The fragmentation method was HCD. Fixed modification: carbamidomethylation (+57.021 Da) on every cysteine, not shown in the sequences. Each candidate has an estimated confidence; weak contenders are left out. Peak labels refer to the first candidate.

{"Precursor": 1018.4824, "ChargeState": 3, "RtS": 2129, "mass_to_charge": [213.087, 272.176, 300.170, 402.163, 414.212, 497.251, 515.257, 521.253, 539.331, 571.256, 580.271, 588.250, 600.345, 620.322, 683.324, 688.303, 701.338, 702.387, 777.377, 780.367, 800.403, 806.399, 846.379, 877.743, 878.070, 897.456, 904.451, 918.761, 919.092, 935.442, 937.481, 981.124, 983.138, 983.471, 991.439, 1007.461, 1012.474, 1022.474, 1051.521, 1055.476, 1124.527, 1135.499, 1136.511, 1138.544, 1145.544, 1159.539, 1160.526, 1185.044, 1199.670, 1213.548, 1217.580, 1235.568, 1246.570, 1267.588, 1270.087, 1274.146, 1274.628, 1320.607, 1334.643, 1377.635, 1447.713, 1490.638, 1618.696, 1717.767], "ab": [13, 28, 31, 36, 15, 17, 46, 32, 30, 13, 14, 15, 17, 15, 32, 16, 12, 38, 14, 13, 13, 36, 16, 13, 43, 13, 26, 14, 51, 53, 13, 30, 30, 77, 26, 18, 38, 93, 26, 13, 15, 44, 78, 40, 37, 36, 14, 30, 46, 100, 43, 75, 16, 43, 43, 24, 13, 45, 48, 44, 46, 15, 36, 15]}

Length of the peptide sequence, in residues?
25 amino acid residues.

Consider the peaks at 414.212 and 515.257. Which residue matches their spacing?
The difference is 101.045, which corresponds to threonine (T), residue mass 101.048.

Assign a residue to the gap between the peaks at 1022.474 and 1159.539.
The gap comes to 137.065. The residue that fits is histidine (H), residue mass 137.059.

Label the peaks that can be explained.
272.176: a2+, 300.170: b2+, 414.212: b3+, 497.251: b4-H2O+, 515.257: b4+, 521.253: y4+, 571.256: y9-H2O++, 580.271: y9++, 620.322: y5+, 688.303: y11++, 806.399: y6+, 904.451: b15++, 918.761: y23+++, 935.442: y7+, 991.439: y16++, 1007.461: b17-H2O++, 1012.474: precursor-H2O+++, 1022.474: y8+, 1055.476: y17++, 1124.527: b19++, 1135.499: y18++, 1159.539: y9+, 1185.044: y19++, 1213.548: y20++, 1217.580: b20++, 1246.570: y10+, 1270.087: y21++, 1320.607: y22++, 1377.635: y23++, 1490.638: y12+, 1618.696: y13+, 1717.767: y14+

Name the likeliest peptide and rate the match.
LWNTLGVCKYTVQDESHSEWVSCVR, high